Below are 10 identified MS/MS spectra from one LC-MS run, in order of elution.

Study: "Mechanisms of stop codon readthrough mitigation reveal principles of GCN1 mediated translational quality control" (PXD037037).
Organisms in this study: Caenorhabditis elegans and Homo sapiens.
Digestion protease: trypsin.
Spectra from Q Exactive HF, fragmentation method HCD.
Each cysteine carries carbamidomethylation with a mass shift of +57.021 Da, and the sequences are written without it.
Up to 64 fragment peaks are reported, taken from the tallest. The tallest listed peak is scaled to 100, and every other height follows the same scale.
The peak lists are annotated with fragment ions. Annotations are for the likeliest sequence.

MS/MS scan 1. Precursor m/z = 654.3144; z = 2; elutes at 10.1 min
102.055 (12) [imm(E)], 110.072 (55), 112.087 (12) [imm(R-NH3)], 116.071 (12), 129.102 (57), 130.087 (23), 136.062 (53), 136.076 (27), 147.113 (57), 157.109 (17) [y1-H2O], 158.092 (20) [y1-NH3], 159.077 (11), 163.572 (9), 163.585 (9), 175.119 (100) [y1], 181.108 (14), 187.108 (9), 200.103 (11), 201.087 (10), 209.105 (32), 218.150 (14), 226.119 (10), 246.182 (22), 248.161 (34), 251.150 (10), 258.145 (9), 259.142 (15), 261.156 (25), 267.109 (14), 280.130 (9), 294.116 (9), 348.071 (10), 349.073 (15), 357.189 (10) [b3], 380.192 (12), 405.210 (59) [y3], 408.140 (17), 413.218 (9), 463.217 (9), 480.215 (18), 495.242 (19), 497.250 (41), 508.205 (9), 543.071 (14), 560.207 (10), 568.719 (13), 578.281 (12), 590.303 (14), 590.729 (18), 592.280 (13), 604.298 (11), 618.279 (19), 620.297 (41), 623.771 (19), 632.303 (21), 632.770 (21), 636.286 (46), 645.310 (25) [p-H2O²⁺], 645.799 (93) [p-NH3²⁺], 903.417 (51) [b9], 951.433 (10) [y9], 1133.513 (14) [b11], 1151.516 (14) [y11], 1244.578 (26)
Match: RAEAATTSDTER [0.90]
Organism: Caenorhabditis elegans

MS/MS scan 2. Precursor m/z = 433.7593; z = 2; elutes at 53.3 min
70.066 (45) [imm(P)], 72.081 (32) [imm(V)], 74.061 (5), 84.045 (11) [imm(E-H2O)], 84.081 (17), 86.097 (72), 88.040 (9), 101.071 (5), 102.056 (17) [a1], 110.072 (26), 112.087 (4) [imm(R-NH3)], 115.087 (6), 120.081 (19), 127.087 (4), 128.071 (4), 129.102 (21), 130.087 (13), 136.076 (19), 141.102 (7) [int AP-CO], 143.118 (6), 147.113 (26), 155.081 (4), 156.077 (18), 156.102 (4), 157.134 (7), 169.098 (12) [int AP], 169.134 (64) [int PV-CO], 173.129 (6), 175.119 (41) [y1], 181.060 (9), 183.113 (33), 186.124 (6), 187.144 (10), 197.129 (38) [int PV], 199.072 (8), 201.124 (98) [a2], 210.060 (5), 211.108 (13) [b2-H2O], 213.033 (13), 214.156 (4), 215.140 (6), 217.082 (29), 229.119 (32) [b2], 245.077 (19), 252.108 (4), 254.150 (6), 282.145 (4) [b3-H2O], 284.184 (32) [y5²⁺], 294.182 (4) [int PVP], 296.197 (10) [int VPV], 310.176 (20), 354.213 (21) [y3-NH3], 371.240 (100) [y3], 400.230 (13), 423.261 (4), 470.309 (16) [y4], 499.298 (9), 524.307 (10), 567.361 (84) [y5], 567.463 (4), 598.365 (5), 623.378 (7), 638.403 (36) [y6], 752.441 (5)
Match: EVAPVPVR [0.95]
Organism: Caenorhabditis elegans

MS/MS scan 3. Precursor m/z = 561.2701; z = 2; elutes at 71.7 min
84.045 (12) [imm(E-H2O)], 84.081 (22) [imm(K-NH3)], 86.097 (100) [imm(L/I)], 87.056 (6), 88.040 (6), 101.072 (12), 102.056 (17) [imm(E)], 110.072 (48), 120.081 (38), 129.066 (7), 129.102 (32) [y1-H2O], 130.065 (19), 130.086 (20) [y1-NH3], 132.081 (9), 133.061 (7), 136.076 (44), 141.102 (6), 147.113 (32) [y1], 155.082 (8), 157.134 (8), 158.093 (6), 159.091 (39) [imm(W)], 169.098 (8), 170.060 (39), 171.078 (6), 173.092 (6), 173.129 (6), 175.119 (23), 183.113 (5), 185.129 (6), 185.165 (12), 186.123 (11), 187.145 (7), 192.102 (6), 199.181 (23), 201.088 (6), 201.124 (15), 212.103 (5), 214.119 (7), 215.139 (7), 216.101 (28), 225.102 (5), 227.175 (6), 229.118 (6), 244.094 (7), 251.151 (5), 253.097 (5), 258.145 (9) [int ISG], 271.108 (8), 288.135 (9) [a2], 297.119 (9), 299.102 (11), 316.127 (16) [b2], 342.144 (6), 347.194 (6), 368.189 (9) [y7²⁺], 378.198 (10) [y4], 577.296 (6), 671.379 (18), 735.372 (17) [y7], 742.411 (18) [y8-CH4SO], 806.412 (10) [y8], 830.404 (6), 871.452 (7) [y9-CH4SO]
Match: WEAPM(+15.99)ISGSK [0.90]
Organism: Caenorhabditis elegans

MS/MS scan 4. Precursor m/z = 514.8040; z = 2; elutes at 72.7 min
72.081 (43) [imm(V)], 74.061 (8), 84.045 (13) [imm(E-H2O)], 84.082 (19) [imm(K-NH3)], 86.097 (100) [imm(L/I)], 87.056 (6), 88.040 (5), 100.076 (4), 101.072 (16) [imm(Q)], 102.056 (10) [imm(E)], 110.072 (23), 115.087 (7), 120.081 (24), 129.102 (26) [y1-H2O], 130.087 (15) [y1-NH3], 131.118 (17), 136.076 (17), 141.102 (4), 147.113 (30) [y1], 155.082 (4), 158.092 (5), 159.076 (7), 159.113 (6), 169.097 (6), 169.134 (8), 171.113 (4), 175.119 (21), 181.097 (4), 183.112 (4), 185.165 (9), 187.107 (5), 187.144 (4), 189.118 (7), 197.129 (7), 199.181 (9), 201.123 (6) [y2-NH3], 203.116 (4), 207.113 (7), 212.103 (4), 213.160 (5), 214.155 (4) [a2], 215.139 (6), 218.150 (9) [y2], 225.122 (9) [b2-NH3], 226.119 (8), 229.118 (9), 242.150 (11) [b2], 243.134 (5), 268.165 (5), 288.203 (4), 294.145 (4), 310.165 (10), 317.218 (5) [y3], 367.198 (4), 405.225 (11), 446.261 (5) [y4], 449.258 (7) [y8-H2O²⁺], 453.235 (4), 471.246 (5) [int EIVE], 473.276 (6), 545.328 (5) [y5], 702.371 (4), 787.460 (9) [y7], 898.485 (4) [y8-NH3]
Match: LQEIVEVAK [0.99]
Organism: Caenorhabditis elegans

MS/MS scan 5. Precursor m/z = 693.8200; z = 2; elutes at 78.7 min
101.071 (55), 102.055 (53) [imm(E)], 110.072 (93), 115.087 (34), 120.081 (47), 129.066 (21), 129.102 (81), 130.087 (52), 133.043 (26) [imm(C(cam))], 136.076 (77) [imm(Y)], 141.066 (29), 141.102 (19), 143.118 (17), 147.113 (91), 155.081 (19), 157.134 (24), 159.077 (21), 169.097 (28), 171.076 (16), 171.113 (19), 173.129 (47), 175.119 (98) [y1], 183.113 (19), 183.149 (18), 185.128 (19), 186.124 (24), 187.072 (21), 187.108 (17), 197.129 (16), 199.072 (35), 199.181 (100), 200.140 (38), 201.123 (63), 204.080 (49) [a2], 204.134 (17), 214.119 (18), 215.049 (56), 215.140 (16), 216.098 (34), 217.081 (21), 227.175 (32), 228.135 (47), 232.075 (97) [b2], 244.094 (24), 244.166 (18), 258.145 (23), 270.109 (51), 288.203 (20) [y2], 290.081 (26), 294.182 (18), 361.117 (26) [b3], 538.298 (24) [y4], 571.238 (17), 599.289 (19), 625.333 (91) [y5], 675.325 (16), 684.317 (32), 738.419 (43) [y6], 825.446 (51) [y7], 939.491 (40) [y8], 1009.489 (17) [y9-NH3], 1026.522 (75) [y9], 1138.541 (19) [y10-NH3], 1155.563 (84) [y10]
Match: ACESNSISSYIR [0.99]
Organism: Caenorhabditis elegans

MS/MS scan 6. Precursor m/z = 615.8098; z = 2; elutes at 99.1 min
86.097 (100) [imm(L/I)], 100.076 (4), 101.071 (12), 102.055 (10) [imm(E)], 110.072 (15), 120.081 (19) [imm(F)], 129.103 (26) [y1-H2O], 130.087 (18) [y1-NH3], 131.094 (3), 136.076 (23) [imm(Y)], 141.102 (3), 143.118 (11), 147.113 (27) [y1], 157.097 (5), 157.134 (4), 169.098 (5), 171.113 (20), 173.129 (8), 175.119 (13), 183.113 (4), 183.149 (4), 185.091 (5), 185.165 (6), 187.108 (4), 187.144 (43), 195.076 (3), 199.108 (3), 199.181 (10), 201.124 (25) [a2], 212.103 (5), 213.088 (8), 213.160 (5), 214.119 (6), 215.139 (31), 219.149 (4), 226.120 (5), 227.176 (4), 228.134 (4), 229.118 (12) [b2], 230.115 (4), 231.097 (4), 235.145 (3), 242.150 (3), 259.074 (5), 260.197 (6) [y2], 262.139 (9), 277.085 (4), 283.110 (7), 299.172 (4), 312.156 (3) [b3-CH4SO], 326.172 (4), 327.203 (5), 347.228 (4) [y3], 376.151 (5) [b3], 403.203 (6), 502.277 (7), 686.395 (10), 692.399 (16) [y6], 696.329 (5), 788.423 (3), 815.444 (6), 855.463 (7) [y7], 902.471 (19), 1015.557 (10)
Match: VEM(+15.99)YPTFSIK [0.99]
Organism: Caenorhabditis elegans

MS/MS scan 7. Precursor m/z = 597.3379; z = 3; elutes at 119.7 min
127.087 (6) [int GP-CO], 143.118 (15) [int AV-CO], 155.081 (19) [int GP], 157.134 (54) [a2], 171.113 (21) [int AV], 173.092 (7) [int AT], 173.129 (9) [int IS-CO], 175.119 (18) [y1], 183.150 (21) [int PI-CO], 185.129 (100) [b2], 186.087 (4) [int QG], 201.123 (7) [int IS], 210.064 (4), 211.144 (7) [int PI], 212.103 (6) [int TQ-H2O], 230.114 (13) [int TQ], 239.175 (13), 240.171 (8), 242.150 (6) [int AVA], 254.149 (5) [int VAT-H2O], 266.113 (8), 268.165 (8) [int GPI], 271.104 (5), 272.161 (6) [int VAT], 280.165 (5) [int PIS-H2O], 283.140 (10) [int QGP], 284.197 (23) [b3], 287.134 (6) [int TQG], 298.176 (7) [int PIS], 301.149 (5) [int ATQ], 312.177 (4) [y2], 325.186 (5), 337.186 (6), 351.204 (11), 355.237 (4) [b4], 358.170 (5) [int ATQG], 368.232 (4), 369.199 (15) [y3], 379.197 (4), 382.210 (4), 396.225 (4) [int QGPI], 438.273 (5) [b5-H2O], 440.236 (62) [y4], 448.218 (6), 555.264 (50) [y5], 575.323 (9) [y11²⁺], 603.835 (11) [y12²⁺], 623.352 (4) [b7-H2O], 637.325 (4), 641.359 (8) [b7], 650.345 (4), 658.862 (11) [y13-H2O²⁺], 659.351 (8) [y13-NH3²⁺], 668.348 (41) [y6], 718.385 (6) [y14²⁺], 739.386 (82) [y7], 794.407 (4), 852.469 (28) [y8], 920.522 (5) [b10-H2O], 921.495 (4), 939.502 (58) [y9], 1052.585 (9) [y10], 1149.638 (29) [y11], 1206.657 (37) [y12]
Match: IAVATQGPISIAIDAGHR [0.99]
Organism: Caenorhabditis elegans

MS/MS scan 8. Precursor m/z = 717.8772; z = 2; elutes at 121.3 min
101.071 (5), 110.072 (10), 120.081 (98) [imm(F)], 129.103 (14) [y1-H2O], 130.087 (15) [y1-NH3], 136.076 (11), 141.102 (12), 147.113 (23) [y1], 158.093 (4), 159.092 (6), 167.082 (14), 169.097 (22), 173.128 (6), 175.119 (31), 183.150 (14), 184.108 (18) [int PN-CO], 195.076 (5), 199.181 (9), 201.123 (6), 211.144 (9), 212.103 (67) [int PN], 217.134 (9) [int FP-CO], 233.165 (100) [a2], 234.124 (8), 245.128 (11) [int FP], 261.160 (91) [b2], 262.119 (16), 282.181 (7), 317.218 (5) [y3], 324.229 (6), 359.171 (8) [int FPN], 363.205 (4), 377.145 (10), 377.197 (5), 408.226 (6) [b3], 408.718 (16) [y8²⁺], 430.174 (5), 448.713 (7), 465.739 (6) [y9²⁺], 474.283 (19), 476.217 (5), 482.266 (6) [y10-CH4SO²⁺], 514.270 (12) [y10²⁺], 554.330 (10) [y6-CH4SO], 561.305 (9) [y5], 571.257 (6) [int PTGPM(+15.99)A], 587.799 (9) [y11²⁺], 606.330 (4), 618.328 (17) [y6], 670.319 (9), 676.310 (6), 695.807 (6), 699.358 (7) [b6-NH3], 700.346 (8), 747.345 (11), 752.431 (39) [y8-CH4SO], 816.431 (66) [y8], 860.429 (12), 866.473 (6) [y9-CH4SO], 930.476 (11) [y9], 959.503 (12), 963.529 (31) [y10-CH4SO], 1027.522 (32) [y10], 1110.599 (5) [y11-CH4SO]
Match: FLFPNPTGPM(+15.99)AVK [0.99]
Organism: Caenorhabditis elegans

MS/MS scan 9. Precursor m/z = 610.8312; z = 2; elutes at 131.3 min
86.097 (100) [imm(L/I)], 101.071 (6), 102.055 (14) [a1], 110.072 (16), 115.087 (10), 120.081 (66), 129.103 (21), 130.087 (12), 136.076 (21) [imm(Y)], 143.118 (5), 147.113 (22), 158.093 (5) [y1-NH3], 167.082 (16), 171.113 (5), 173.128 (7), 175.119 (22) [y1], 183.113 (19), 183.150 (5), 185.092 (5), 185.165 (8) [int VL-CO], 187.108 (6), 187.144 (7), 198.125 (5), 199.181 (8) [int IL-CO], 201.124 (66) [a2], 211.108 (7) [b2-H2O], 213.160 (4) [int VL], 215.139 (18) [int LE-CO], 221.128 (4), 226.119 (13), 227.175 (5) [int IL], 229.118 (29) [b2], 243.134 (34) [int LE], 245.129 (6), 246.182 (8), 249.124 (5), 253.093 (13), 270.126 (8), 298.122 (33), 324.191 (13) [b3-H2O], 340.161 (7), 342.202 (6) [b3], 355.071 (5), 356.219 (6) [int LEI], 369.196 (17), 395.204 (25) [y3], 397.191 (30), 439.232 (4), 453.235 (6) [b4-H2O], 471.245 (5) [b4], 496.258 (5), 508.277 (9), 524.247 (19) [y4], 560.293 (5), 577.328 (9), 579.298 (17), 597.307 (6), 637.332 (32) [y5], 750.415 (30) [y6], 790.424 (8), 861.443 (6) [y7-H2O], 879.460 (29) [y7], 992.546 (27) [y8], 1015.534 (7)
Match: EVLEILEGYR [0.99]
Organism: Caenorhabditis elegans

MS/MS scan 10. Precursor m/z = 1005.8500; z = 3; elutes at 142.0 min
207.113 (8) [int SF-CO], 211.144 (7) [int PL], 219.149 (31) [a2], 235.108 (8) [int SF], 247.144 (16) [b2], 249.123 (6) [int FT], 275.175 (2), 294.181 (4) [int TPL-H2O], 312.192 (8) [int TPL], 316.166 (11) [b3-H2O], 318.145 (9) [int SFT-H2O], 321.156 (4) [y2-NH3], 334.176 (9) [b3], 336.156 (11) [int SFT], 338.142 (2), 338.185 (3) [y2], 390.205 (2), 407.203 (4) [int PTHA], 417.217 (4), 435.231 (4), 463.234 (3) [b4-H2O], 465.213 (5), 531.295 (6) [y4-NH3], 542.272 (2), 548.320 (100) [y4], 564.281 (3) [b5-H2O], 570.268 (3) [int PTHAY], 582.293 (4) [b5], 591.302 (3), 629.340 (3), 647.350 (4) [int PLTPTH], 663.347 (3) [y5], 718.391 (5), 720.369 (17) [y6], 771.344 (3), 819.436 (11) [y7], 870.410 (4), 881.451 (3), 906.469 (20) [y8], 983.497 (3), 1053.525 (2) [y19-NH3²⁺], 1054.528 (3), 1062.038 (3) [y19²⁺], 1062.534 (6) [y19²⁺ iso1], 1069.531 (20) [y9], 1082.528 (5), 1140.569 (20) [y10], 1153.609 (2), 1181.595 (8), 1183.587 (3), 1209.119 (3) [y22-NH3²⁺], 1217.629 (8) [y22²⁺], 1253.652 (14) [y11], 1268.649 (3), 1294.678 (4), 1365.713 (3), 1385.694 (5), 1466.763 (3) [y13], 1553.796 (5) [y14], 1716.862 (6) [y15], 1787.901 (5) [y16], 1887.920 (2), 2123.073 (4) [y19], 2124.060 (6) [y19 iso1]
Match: FVSFTPLTPTHAYSNVLAYSVGDPIYR [0.99]
Organism: Caenorhabditis elegans